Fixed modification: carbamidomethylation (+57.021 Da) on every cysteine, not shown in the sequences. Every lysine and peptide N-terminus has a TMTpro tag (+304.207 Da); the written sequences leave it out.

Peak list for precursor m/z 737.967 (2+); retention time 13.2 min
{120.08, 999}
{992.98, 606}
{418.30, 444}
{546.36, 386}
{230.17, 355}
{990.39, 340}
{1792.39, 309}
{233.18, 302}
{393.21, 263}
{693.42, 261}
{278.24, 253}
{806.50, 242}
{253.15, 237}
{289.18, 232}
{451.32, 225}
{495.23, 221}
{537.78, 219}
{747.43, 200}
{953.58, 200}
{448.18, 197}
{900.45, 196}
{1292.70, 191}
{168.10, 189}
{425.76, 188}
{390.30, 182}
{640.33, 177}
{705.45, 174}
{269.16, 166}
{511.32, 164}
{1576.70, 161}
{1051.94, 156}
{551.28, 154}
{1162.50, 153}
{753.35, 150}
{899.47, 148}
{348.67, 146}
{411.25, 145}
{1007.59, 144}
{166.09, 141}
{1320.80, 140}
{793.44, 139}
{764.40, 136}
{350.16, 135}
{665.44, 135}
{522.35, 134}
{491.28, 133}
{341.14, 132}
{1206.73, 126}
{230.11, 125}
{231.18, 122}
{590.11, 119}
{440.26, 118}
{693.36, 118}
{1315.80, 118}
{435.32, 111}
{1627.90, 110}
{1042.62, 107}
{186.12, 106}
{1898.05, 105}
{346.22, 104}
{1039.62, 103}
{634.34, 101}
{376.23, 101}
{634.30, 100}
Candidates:
1. LQFLFAK (98%)
Elemental formula: C60[13C]14H117N11[15N]4O15
Theoretical neutral mass: 1473.9205 Da
Matched intensity: 27%
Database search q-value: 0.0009
From protein: Pogo transposable element with ZNF domain (POGZ, Q7Z3K3)
Protein positions: 654-660
Taxon: Homo sapiens
Measured neutral mass: 1473.919 Da
Residues the ladder does not order: none
Peak assignments:
immonium F: 120.08
a(1): 390.30
b(1): 418.30
y(1): 451.32
y(2): 522.35
b(2): 546.36
a(3): 665.44
b(3): 693.42
b(4): 806.50
b(5): 953.58
b(6)-NH3: 1007.59

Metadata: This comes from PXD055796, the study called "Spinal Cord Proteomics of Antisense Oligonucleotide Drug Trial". In terms of species, the sample is from Homo sapiens. The digest was prepared with trypsin. Instrument: Orbitrap Astral; fragmentation: HCD.